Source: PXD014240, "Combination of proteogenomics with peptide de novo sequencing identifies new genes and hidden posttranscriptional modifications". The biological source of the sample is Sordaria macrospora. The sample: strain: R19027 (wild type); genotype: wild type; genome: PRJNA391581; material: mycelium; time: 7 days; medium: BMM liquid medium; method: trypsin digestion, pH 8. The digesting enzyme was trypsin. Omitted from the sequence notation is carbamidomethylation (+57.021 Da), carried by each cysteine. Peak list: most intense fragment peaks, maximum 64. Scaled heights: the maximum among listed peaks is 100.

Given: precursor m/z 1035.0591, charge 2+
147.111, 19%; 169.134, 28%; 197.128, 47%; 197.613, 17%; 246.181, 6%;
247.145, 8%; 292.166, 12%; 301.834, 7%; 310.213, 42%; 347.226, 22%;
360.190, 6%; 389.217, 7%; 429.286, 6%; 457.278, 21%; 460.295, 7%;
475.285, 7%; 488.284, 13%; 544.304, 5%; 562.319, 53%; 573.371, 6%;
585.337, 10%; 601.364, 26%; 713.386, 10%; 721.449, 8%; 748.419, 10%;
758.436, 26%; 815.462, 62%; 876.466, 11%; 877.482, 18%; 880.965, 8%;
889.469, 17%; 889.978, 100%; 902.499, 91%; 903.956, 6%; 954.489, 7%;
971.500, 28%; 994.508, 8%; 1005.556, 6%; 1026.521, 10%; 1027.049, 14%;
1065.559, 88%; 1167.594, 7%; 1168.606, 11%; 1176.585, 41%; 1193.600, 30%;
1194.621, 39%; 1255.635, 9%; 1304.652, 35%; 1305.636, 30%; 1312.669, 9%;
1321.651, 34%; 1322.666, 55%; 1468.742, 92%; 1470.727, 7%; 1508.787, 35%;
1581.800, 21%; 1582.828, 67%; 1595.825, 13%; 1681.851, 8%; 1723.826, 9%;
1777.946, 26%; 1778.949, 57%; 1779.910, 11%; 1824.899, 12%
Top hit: KYPVLFQQYSGPVSQTVK (prob. 99%)
Modifications: none | Formula: C97H149N23O27 | Mass error: +2.1 ppm | Share of listed intensity explained: 59% | Bond coverage: 15 of 17 | Source protein: Probable dipeptidyl-aminopeptidase B (SMACR_05958, A0A8S8ZUQ2) | Protein's organism: Sordaria macrospora | Residues whose order the peaks leave open: K1-Y2, P12-V13
Annotation: 1468.74 [y13], 902.50 [y9], 1065.56 [y10], 815.46 [y8], 562.32 [y5], 197.13 [int. PV], 310.21 [int. PVL], 1176.59 [y11-NH3], 1304.65 [y12-NH3], 1321.65 [y12], 1193.60 [y11], 169.13 [int. PV-CO], 601.36 [b5], 1777.95 [y16], 758.44 [y7], 347.23 [y3], 1581.80 [y14], 457.28 [y4-H2O], 147.11 [y1], 889.47 [y16++], 488.28 [b4], 292.17 [b2], 585.34 [int. PVLFQ], 1026.52 [parent-NH3++], 880.97 [y16-NH3++], 475.29 [y4], 389.22 [b3], 1167.59 [b9], 360.19 [int. YPV], 246.18 [y2], 903.96 [b16-NH3++], 573.37 [a5], 544.30 [y5-H2O]